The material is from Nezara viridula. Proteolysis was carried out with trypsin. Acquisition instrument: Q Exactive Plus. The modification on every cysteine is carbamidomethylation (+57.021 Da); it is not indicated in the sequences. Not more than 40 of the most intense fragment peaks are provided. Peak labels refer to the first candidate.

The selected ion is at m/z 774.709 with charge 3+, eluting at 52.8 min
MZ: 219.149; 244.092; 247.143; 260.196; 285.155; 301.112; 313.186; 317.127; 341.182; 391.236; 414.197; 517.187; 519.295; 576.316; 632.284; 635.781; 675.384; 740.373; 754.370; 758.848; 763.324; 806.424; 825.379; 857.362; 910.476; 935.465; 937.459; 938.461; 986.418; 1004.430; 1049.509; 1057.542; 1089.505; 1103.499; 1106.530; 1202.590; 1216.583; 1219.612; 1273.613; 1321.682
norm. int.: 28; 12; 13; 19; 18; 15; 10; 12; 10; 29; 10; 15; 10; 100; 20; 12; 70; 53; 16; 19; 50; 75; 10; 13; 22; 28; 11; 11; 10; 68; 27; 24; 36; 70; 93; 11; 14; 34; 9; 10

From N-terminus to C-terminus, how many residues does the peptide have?
22 residues in total.

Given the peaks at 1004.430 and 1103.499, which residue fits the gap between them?
For a gap of 99.069, the match is valine (V), with residue mass 99.068.

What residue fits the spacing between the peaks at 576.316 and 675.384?
Between the peaks lies a gap of 99.068, matching valine (V), for which the residue mass is 99.068.

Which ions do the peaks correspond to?
y5 576.316 | y10 1106.530 | y7 806.424 | y6 675.384 | b11 1103.499 | b10 1004.430 | b7 763.324 | y10-NH3 1089.505 | y11 1219.612 | y3 391.236 | a2 219.149 | y8 935.465 | y9 1049.509 | b6 632.284 | y2 260.196 | int. LGN 285.155 | int. GNE 301.112 | b12 1216.583 | b2 247.143 | int. NE 244.092 | int. GQM 317.127 | y11-NH3 1202.590 | int. PSGV 341.182 | int. LGNE 414.197 | y4 519.295 | b10-H2O 986.418 | b13 1273.613

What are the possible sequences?
FVGPACMPSGVLGNEMVGQMLK, firm

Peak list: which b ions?
b2, b6, b7, b10, b11, b12 and b13.

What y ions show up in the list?
y2, y3, y4, y5, y6, y7, y8, y9, y10 and y11.